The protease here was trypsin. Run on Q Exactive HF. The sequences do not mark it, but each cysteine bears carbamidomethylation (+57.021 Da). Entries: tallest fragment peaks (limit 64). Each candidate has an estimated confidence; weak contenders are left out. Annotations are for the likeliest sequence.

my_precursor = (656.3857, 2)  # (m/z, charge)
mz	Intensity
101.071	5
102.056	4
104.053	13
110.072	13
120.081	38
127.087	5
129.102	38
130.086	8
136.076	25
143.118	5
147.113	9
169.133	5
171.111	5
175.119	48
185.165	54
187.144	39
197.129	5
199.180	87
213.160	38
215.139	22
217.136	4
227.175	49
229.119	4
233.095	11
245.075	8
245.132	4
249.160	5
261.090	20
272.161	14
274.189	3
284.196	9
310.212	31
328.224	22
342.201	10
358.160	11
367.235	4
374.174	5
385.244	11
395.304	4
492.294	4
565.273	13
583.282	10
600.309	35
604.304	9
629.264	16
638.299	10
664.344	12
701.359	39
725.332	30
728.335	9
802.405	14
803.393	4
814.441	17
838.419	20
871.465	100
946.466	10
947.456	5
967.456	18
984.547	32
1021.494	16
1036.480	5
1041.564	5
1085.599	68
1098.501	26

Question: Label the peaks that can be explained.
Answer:
143.118 int. LG-CO
171.111 int. LG
175.119 y1
187.144 int. IT-CO
197.129 int. IT-H2O
199.180 a2
215.139 int. IT
227.175 b2
272.161 int. TLG
284.196 int. LGI
310.212 b3-H2O
328.224 b3
385.244 int. ITLG
583.282 y5-NH3
600.309 y5
701.359 y6
814.441 y7
871.465 y8
984.547 y9
1085.599 y10

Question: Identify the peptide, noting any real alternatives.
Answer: {"IITLGITPNVDR": 0.99}

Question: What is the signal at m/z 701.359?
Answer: m/z 701.359 represents y6, namely the last 6 residues (TPNVDR), charge 1+.

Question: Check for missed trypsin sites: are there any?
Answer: No site was missed.

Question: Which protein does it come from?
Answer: Uncharacterized protein (DPMN_160274, A0A9D4IRH2), residues 342 to 353 (shared; other genes: 1).

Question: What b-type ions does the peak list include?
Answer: b2 and b3.